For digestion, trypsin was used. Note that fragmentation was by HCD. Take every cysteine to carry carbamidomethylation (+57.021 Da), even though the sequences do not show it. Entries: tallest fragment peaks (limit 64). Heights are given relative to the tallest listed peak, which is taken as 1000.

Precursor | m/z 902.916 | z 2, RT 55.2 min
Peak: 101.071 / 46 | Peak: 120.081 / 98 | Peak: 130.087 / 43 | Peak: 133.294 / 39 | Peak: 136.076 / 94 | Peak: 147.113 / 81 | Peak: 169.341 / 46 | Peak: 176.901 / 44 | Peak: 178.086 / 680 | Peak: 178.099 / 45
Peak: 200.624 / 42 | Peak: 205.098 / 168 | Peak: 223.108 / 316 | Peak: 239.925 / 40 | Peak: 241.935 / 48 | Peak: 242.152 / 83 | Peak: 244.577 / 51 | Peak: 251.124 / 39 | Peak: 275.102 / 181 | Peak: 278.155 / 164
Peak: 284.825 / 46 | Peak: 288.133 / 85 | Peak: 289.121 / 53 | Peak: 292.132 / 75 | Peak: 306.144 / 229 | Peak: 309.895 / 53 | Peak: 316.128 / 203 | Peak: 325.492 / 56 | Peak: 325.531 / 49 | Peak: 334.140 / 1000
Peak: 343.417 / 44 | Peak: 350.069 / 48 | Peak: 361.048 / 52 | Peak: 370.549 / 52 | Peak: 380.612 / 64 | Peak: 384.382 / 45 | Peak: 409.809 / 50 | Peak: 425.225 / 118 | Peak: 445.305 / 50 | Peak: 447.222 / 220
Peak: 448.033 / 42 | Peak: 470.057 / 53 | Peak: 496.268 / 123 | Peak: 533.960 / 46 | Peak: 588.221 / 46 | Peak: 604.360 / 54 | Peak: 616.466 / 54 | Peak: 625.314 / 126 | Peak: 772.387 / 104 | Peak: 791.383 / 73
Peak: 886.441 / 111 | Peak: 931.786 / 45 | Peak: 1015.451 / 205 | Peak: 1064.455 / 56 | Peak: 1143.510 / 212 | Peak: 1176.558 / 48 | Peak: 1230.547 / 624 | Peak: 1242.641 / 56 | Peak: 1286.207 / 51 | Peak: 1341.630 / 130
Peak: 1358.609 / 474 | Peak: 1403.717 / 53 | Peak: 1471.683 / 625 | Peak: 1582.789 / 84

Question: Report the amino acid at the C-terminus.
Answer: Lysine, i.e. K.

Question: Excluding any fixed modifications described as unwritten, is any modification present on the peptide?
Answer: Yes, modified as follows: acetylation on the N-terminus.

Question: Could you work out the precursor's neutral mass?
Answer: Take the m/z, subtract 1.00728, multiply what remains by 2, and you get 1803.817 Da.

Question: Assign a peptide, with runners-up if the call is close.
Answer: {"[+42.0106]-YQLQSQENFEAFMK": "99%"}

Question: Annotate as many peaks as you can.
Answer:
- 334.140: b2
- 178.086: a1
- 1471.683: y12
- 1230.547: y10
- 1358.609: y11
- 306.144: a2
- 447.222: b3
- 1143.510: y9
- 1015.451: y8
- 316.128: b2-18
- 278.155: y2
- 625.314: y5
- 496.268: y4
- 425.225: y3
- 120.081: immonium F
- 136.076: immonium Y
- 242.152: internal-QL
- 147.113: y1
- 791.383: y13-18^2+
- 101.071: immonium Q
- 130.087: y1-17

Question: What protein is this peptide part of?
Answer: Fatty acid-binding protein, liver (FABP1, P07148), residues 7 to 20.

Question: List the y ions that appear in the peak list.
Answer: y1, y2, y3, y4, y5, y8, y9, y10, y11 and y12.

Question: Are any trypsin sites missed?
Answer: No site was missed.